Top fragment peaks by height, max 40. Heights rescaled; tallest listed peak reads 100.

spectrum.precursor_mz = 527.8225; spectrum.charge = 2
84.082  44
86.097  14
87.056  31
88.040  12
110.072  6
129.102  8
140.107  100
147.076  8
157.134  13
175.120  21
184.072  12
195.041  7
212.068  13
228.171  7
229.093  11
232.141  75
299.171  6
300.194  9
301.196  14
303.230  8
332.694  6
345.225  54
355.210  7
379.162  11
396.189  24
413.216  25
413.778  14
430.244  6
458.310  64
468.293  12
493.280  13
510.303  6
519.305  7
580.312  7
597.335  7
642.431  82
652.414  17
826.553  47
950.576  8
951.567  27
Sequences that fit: {"NNK[Propionyl]K[Propionyl]LLGR": "90%"}
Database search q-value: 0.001; Protein: Small nuclear ribonucleoprotein Sm D2 (SNRPD2, P62316); Position in protein: 48-55; Stretches of unproven order: none
Identified fragments:
y(5) 642.431
y(2) 232.141
y(4) 458.310
y(3) 345.225
y(6) 826.553
a(1) 87.056
b(3) 413.216
b(3)-NH3 396.189
y(1) 175.120
y(6)(2+) 413.778
immonium L/I 86.097
b(2)-NH3 212.068
b(2) 229.093
b(4)-NH3 580.312
prec-NH3(2+) 519.305
b(4) 597.335
b(4)(2+) 299.171

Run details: The sample was taken from Homo sapiens. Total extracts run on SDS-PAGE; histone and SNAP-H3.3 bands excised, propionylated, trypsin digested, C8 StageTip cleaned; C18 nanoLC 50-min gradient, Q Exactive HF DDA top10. Sample conditions: strain: U2OS; material: cells (histone gel bands from total extract). Digestion: trypsin. The peptide ions were fragmented by HCD; the mass spectrometer was Q Exactive HF.